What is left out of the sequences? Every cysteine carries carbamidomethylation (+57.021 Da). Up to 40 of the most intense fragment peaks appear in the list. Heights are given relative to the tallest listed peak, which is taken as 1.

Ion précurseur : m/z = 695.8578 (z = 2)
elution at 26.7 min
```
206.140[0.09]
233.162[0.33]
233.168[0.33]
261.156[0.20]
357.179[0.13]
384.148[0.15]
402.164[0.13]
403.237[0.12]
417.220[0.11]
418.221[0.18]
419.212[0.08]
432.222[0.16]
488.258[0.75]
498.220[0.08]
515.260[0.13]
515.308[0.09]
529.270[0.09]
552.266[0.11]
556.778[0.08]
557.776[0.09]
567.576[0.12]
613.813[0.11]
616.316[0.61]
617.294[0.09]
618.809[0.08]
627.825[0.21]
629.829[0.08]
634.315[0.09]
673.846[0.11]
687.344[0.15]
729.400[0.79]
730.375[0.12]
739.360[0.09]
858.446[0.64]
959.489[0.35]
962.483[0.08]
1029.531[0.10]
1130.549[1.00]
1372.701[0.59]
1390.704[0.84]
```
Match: LGM[Oxidation]VAGALSSSPER [85%]
Source protein: Oxidoreductase (BruAb1_0568, Q57EI5); Position in protein: 17-30; Species: Brucella abortus; Order not fixed by the main ion series: L1-V4, G6-A7, S9-R14
Peak assignments: {"1390.704": "prec", "729.400": "b8", "488.258": "b5", "616.316": "b7", "687.344": "prec-NH3 2+", "417.220": "b4"}

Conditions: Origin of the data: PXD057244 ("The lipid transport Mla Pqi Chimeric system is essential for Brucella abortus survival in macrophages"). Biological source: Brucella abortus. Recorded for this sample: material: cell lysate; extract: Strep-tag affinity pull-down of MpcA (MagStrep XT beads). Peptides were produced with trypsin as the protease. Spectra were acquired on timsTOF Pro.